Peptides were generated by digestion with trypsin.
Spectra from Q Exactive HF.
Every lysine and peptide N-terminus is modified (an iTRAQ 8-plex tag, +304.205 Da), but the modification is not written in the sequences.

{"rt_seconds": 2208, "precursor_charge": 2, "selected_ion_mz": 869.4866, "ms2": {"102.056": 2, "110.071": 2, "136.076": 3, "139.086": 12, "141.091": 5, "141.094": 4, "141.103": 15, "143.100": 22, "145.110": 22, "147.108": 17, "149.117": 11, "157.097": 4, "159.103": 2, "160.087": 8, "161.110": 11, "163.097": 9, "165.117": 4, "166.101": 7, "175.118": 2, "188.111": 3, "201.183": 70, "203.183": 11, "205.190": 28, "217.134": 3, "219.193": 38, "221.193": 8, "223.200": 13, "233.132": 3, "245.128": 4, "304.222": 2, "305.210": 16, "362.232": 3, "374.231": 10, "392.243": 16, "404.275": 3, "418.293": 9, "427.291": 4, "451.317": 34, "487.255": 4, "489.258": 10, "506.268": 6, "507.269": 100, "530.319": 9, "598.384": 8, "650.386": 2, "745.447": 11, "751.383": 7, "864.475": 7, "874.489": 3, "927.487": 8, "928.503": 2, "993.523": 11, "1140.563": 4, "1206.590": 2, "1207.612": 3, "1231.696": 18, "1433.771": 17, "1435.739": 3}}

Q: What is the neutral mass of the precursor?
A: M = (m/z − 1.00728) × 2 = 1736.959 Da.

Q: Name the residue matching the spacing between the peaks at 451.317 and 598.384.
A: Peak-to-peak difference 147.067; matches phenylalanine (F), residue mass 147.068.

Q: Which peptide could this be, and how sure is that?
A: SDPFLEFFK
Estimated confidence: secure, 99%

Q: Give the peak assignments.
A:
imm E	102.056
whole tag	305.210
b1	392.243
y1	451.317
internal PFLE	487.255
b2-18	489.258
b2	507.269
y2	598.384
y3	745.447
b4	751.383
b5	864.475
y4	874.489
b6	993.523
b7	1140.563
y7	1231.696

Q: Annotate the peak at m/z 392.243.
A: The ion b1 gives the peak at m/z 392.243; it corresponds to the first residue (S), charge 1+.

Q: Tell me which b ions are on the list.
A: b1, b2, b4, b5, b6 and b7.

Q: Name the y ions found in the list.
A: y1, y2, y3, y4 and y7.

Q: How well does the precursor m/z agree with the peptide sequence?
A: The theoretical m/z is 869.4872, which gives an error of -0.7 ppm.